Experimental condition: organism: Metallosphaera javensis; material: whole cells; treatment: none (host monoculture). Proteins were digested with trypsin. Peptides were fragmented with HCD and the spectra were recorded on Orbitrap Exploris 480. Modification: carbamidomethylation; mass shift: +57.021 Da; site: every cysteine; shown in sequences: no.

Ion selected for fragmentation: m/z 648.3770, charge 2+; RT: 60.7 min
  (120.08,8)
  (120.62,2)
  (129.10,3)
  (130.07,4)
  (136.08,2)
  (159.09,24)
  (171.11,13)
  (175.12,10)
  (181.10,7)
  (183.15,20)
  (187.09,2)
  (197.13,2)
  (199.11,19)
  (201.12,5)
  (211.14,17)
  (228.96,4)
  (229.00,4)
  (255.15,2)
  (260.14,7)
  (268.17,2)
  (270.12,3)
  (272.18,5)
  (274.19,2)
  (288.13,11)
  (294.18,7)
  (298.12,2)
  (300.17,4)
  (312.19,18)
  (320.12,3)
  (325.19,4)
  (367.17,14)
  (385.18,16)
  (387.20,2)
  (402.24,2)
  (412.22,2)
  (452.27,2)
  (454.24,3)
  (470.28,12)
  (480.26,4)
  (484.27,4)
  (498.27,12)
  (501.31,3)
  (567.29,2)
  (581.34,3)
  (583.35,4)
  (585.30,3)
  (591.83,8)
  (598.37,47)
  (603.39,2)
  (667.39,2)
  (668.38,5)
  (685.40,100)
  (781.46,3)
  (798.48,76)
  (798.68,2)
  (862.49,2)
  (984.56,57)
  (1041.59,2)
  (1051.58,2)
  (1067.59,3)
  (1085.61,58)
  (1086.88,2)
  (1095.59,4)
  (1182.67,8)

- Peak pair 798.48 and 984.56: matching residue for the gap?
  The spacing comes out at 186.08. That corresponds to tryptophan (W), residue mass 186.08.

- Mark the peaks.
  159.09 -> immonium W, 171.11 -> internal PT-CO, 175.12 -> y1, 181.10 -> internal PT-H2O, 183.15 -> a2, 197.13 -> internal PV, 199.11 -> internal PT, 201.12 -> internal LS, 211.14 -> b2, 260.14 -> internal TW-CO, 270.12 -> internal TW-H2O, 272.18 -> internal WL-CO, 274.19 -> y2, 288.13 -> internal TW, 294.18 -> b3-H2O, 300.17 -> internal WL, 312.19 -> b3, 325.19 -> internal PVQ, 367.17 -> internal PTW-H2O, 385.18 -> internal PTW, 387.20 -> internal WLS, 402.24 -> y3, 412.22 -> internal SPVQ, 470.28 -> a4, 480.26 -> b4-H2O, 484.27 -> y8-NH3++, 498.27 -> b4, 501.31 -> y4, 581.34 -> y5-NH3, 585.30 -> internal PTWLS, 591.83 -> y10++, 598.37 -> y5, 667.39 -> y6-H2O, 668.38 -> y6-NH3, 685.40 -> y6, 781.46 -> y7-NH3, 798.48 -> y7, 984.56 -> y8, 1067.59 -> y9-H2O, 1085.61 -> y9, 1182.67 -> y10

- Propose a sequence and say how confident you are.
  LPTWLSPVQVR [0.99]

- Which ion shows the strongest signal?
  m/z 685.40 = y6; the last 6 residues (SPVQVR), charge 1+.

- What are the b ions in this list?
  b2, b3 and b4.

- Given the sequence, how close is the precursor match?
  The calculated m/z equals 648.3772; accordingly, the error equals -0.2 ppm.